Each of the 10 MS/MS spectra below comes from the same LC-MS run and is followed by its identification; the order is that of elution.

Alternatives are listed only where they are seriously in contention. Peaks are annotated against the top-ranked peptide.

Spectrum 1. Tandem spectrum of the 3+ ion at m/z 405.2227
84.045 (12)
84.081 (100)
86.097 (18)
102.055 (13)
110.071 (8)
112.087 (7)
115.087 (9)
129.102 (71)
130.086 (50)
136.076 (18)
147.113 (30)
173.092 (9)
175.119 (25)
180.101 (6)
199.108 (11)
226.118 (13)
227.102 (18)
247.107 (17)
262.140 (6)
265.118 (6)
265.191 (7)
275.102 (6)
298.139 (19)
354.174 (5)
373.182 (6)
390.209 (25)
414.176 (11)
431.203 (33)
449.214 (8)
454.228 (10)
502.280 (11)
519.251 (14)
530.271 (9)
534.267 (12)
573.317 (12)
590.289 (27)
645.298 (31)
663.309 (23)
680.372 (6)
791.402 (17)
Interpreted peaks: immonium E-H2O (84.045), immonium K-NH3 (84.081), immonium E (102.055), immonium R-NH3 (112.087), y1 (175.119), y3-NH3 (373.182), y3 (390.209), y4 (519.251), y5 (590.289)
Peptide: VKPEAVAENTR 0.90
Bonds covered: 4 of 10
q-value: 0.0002
Organism: Priestia megaterium

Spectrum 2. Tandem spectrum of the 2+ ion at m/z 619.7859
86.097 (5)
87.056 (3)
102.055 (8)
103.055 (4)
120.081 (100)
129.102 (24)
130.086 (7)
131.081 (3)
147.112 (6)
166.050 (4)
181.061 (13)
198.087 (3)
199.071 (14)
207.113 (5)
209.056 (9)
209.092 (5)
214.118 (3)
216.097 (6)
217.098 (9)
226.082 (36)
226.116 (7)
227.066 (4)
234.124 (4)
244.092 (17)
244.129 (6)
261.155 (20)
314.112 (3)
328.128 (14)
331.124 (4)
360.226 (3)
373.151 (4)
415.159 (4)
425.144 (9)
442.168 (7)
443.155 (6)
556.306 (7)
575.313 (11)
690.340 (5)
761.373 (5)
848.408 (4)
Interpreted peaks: immonium N (87.056), a1 (102.055), immonium F (120.081), y1-H2O (129.102), y1-NH3 (130.086), y1 (147.112), internal NV (214.118), a2 (216.097), b2-H2O (226.082), b2-NH3 (227.066), b2 (244.092), y2-NH3 (244.129), y2 (261.155), internal DTN (331.124), y3 (360.226), b3-H2O (373.151), y5 (575.313), y6 (690.340), y7 (761.373), y8 (848.408)
Peptide: ENFSADTNVNK 0.99
Bonds covered: 8 of 10
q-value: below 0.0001
Organism: Priestia megaterium

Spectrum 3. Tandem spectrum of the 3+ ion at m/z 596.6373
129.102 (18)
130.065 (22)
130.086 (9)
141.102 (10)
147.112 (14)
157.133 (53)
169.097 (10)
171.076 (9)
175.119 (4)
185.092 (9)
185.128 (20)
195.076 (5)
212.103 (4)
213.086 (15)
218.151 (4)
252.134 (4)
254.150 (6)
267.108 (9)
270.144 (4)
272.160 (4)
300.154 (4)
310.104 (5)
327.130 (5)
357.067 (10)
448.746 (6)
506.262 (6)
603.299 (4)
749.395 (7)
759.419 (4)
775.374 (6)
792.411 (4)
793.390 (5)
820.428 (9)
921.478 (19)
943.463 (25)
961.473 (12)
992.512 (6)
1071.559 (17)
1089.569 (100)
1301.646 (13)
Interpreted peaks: y1-H2O (129.102), y1-NH3 (130.086), internal PA-CO (141.102), y1 (147.112), a2 (157.133), internal PA (169.097), internal PD-CO (185.092), b2 (185.128), internal NP (212.103), internal PD (213.086), internal PAT-H2O (252.134), b3-H2O (254.150), internal PAT (270.144), b3 (272.160), internal NPD (327.130), y4 (506.262), y6 (749.395), y15-H2O++ (793.390), y7 (820.428), y8 (921.478), y9 (992.512), y10-H2O (1071.559), y10 (1089.569), y12 (1301.646)
Peptide: ALSTNPDPATASRPFDK 0.99
Bonds covered: 10 of 16
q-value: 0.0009
Organism: Priestia megaterium

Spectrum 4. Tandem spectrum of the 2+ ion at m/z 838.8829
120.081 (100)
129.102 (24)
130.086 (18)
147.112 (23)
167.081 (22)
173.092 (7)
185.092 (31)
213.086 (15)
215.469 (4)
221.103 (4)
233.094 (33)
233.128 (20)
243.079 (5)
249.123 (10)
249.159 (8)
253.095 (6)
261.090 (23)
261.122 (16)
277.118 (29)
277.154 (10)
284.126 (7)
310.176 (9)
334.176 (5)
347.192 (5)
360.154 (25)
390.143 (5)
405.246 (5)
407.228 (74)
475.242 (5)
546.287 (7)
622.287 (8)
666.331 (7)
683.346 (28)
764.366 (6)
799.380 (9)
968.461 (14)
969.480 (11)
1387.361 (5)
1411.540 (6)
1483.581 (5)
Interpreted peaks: immonium F (120.081), y1-H2O (129.102), y1-NH3 (130.086), y1 (147.112), internal TA (173.092), a2 (233.094), b2-H2O (243.079), internal FE-CO (249.123), internal DH (253.095), b2 (261.090), internal FE (277.118), y3 (347.192), b3-H2O (390.143), y5 (546.287), y6 (683.346)
Peptide: EMFETAGIDHAQAEK 0.99
Bonds covered: 5 of 14
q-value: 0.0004
Organism: Priestia megaterium

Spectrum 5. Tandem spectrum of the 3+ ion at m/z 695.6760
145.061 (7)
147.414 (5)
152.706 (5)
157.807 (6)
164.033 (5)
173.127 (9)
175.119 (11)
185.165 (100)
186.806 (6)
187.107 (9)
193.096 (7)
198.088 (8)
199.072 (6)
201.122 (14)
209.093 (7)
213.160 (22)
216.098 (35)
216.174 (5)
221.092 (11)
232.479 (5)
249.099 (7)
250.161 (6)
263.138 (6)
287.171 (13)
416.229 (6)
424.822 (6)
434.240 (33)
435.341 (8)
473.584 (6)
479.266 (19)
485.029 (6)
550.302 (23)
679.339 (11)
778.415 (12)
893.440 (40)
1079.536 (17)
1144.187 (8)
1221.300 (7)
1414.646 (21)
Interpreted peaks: internal SG (145.061), internal IS-CO (173.127), a2 (185.165), internal SV (187.107), internal GY-CO (193.096), internal SQ-H2O (198.088), internal IS (201.122), b2 (213.160), internal SQ (216.098), internal GY (221.092), y4 (479.266), y5 (550.302), y6 (679.339), y7 (778.415), y8 (893.440), y10 (1079.536), y13 (1414.646)
Peptide: VISQSGVGYDSVDVEACTKK 0.90
Bonds covered: 8 of 19
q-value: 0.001
Organism: Priestia megaterium

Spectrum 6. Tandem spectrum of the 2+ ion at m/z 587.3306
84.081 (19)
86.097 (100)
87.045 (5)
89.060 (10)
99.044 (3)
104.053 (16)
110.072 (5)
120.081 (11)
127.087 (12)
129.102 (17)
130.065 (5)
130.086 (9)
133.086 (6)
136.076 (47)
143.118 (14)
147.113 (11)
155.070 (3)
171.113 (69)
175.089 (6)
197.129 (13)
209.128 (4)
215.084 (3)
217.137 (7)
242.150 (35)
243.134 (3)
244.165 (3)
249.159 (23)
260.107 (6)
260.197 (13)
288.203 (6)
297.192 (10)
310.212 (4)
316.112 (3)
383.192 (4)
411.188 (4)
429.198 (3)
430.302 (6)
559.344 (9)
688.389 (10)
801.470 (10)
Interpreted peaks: immonium K-NH3 (84.081), immonium L/I (86.097), immonium M (104.053), y1-H2O (129.102), y1-NH3 (130.086), a2 (143.118), y1 (147.113), b2 (171.113), b3 (242.150), internal LE (243.134), internal GAM (260.107), y2 (260.197), internal EEG (316.112), internal LEEG (429.198), y4 (430.302), y5 (559.344), y6 (688.389), y7 (801.470)
Peptide: LGAMLEEGILK 0.99
Bonds covered: 8 of 10
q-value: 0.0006
Organism: Priestia megaterium

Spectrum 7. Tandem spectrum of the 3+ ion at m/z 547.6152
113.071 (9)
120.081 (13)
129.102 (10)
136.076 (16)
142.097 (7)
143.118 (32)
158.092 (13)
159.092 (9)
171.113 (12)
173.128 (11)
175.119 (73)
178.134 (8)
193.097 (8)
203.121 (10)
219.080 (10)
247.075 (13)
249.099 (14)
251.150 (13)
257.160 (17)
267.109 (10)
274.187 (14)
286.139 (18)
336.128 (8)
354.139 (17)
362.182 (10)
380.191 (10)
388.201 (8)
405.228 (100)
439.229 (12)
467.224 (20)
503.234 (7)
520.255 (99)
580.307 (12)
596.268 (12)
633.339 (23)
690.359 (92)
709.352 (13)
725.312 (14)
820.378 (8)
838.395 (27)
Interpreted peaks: internal LG-CO (143.118), y1-NH3 (158.092), internal LG (171.113), a2 (173.128), y1 (175.119), internal DM-CO (219.080), internal DM (247.075), internal EH-H2O (249.099), internal HL (251.150), y2-NH3 (257.160), internal EH (267.109), y2 (274.187), internal GLD (286.139), internal SEH-H2O (336.128), internal SEH (354.139), internal EHL-H2O (362.182), internal EHL (380.191), y3-NH3 (388.201), y3 (405.228), a4 (439.229), b4 (467.224), y4 (520.255), b5 (580.307), y5 (633.339), y6 (690.359), b6 (709.352), b7-H2O (820.378), b7 (838.395)
Peptide: LSEHLEELGLDMVR 0.99
Bonds covered: 10 of 13
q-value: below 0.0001
Organism: Priestia megaterium

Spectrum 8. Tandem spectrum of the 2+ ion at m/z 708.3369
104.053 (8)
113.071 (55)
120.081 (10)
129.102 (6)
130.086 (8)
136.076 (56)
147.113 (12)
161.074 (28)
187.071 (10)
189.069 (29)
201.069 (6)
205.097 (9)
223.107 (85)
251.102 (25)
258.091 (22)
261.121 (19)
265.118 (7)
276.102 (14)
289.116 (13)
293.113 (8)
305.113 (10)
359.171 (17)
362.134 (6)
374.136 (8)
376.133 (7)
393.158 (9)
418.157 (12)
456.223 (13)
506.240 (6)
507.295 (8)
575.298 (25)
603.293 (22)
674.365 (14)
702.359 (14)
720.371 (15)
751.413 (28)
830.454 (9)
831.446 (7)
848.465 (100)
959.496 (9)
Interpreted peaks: immonium M (104.053), immonium F (120.081), y1-H2O (129.102), y1-NH3 (130.086), immonium Y (136.076), y1 (147.113), a2 (161.074), b2 (189.069), internal SY-CO (223.107), internal SY (251.102), b3-H2O (258.091), internal YE-CO (265.118), b3 (276.102), internal YE (293.113), internal PFN (359.171), internal PPFN (456.223), internal PFNF (506.240), y4 (507.295), internal PPFNF (603.293), internal PPFNFV (702.359), y6 (751.413), y7-NH3 (831.446), y7 (848.465), y8-H2O (959.496)
Peptide: GMSYEPPFNFVK 0.99
Bonds covered: 6 of 11
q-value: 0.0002
Organism: Priestia megaterium

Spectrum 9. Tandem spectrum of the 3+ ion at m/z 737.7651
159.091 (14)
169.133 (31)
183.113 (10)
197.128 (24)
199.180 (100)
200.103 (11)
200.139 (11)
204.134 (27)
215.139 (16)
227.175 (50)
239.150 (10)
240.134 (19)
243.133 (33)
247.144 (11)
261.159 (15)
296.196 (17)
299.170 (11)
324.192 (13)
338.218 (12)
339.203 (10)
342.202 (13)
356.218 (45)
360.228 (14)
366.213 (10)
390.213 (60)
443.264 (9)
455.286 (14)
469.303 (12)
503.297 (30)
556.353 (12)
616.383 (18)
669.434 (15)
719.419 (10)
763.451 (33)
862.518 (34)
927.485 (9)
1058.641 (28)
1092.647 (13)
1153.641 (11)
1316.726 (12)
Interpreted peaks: immonium W (159.091), internal PV-CO (169.133), internal PV (197.128), a2 (199.180), internal AQ (200.103), y2 (204.134), internal IE-CO (215.139), b2 (227.175), internal IE (243.133), internal VF (247.144), internal FL (261.159), internal PVV (296.196), internal VAQ (299.170), internal ELV-H2O (324.192), internal ELV (342.202), b3 (356.218), internal VFL (360.228), y3 (390.213), internal PVVF (443.264), internal IELV (455.286), b4 (469.303), y4 (503.297), internal PVVFL (556.353), y5 (616.383), internal PVVFLL (669.434), y6 (763.451), y7 (862.518), y9 (1058.641), b10 (1153.641), y11 (1316.726)
Peptide: IIELVAQKEEPVVFLLWGK 0.99
Bonds covered: 11 of 18
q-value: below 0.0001
Organism: Priestia megaterium

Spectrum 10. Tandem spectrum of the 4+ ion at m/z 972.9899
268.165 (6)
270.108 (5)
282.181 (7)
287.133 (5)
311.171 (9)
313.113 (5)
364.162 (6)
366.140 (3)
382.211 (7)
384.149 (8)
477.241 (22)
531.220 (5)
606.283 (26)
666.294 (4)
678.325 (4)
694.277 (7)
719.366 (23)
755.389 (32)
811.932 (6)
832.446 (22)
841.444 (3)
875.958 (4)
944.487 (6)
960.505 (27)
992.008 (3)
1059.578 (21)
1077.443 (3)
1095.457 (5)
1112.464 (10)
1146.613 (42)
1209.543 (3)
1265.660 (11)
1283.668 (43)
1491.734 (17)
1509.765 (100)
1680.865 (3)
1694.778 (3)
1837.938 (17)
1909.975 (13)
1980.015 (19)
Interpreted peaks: internal GLP (268.165), internal SQA (287.133), b4-H2O (313.113), internal PEH (364.162), b5-H2O (384.149), y4 (477.241), b6-H2O (531.220), y5 (606.283), internal PEHSVQ (678.325), b7-H2O (694.277), y6 (719.366), y13++ (755.389), y14++ (811.932), y7 (832.446), y16++ (875.958), y8 (960.505), y9 (1059.578), b11 (1112.464), y10 (1146.613), y11-H2O (1265.660), y11 (1283.668), y13 (1509.765), y17 (1837.938), y19 (1980.015)
Peptide: GGSEAFYSNQAIVSVLSQAAASAGLPEHSVQLIENTSR 0.90
Bonds covered: 14 of 37
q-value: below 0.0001
Organism: Priestia megaterium

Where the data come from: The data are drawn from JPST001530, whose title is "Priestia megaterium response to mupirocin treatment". The sample was prepared from Priestia megaterium NBRC 15308 = ATCC 14581. Recorded for this sample: strain: NBRC 15308 (ATCC 14581). Protease used: trypsin. Data were collected on Q Exactive.